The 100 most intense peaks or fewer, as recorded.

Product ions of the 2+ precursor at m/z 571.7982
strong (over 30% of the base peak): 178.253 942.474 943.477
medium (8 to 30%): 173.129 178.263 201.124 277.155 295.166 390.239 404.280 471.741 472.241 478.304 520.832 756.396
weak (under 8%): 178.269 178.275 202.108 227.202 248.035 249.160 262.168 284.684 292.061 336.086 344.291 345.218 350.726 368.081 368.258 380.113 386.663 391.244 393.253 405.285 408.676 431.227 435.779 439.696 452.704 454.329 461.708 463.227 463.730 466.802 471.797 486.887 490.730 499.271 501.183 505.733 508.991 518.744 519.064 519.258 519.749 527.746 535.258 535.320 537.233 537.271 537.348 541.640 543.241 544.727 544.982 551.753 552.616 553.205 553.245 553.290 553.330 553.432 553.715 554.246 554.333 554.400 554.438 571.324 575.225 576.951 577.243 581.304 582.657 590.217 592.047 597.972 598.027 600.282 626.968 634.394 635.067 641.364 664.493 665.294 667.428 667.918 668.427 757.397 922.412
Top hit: SIWDYFIAK
Match probability: 99%
PTMs: none
Error: +0.9 ppm
Bond coverage: 4 of 8
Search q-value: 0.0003
Organism: Homo sapiens
Measured neutral mass: 1141.582 Da
Marked peaks:
y7 942.474
y7 iso1 943.477
y7²⁺ 471.741
a2 173.129
y7²⁺ iso1 472.241
y4 478.304
b2 201.124
y6 756.396
y7-NH3²⁺ 463.227
y5 641.364
y7-NH3²⁺ iso1 463.730
y6 iso1 757.397
b5 665.294

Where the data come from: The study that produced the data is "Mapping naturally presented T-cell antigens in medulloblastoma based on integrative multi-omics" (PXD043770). Sample organism: Homo sapiens. Experimental condition: material: brain tumor tissue; clinical group: medulloblastoma; extract: HLA class I immunoprecipitation (W6/32). Sample preparation did not include digestion with a protease. Fragmentation by CID; spectra measured on Orbitrap Fusion Lumos.